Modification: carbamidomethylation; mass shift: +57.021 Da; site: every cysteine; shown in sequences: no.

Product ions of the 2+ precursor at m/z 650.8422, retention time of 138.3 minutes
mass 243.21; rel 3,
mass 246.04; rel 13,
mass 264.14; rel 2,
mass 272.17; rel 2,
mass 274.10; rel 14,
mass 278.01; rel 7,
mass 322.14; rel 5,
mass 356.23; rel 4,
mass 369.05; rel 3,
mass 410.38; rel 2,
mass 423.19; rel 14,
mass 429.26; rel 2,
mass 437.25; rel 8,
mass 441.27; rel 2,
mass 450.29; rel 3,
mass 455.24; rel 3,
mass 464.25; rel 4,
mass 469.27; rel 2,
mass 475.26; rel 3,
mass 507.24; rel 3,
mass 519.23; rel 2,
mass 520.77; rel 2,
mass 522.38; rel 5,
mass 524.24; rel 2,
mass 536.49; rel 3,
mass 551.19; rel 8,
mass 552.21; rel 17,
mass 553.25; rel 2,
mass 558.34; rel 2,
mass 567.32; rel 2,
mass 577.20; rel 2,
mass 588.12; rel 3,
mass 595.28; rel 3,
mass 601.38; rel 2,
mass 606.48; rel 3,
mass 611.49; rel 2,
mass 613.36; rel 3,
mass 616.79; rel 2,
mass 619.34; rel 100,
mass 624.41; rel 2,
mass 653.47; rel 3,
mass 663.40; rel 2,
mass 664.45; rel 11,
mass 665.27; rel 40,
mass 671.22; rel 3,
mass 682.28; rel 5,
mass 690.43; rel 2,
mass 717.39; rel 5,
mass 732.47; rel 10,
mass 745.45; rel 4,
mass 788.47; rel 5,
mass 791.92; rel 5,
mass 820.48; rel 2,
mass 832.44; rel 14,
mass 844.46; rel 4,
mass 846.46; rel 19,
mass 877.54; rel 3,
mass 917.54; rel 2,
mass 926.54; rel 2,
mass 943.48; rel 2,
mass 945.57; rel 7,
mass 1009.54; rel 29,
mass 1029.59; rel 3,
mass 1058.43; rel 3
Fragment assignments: 322.14: y2 | 423.19: y3 | 522.38: y4 | 619.34: y5 | 732.47: y6 | 846.46: y7 | 1009.54: y8 | 455.24: b3 | 682.28: b5 | 601.38: y5-H2O | 274.10: b2-H2O | 437.25: b3-H2O | 551.19: b4-H2O | 552.21: b4-NH3 | 665.27: b5-NH3 | 264.14: a2 | 553.25: b4-NH3 isotope
Sequence: QYYNLPVTFR
Match confidence: high
Modified residues: none; Elemental formula: C62H89N15O16; Calculated monoisotopic mass: 1299.6612 Da; Explained intensity: 63%; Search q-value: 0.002; Observed mass: 1299.670 Da; Residues the ladder does not order: Q1-Y2, F9-R10

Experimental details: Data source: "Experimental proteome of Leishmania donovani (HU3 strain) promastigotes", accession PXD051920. Species: Leishmania donovani. Recorded for this sample: strain: HU3; material: promastigote cells; time: mid-logarithmic growth phase; medium: RPMI with 10% fetal bovine serum and hemin. The protein sample was treated with trypsin for digestion. MS used: LTQ Orbitrap Velos. Fragment tolerance: 0.5 m/z.